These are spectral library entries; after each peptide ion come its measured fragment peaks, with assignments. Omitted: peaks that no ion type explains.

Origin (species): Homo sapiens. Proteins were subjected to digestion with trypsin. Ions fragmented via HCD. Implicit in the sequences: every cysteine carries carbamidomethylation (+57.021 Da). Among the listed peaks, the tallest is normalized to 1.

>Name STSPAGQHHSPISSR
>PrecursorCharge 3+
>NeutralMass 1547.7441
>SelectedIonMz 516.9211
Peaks
[161.091,0.19] (a2)
[171.076,0.17] (b2-H2O)
[189.086,0.09] (b2)
[258.108,0.17] (b3-H2O)
[276.116,0.08] (b3)
[425.217,0.41] (y12+++)
[553.281,0.12] (y10++)
[559.319,0.43] (y5)
[588.794,0.49] (y11++)
[628.814,0.09] (y12-NH3++)
[637.318,1.00] (y12++)
[646.349,0.38] (y6)
[671.837,0.10] (y13-H2O++)
[680.834,0.65] (y13++)
[783.398,0.13] (y7)
[920.459,0.11] (y8)
Certainty: confident, 99%

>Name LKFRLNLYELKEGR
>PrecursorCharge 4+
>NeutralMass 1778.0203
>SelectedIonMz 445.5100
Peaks
[120.081,0.53] (imm F)
[136.076,0.42] (imm Y)
[175.118,0.06] (y1)
[232.140,0.18] (y2)
[236.628,0.05] (y4-NH3++)
[301.684,0.35] (y5++)
[361.182,0.50] (y3)
[447.742,0.05] (y7++)
[489.277,0.32] (y4)
[513.286,1.00] (y12+++)
[555.983,0.72] (y13+++)
[589.340,0.07] (b9++)
[602.359,0.22] (y5)
[731.400,0.17] (y6)
[769.425,0.05] (y12++)
Certainty: fairly confident, 90%

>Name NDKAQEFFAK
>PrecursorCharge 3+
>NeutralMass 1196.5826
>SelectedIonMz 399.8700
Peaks
[120.081,1.00] (imm F)
[129.102,0.48] (y1-H2O)
[130.086,0.14] (y1-NH3)
[147.112,0.27] (y1)
[218.150,0.57] (y2)
[365.218,0.64] (y3)
[512.286,0.40] (y4)
[641.330,0.11] (y5)
[840.418,0.15] (y7)
Certainty: confident, 99%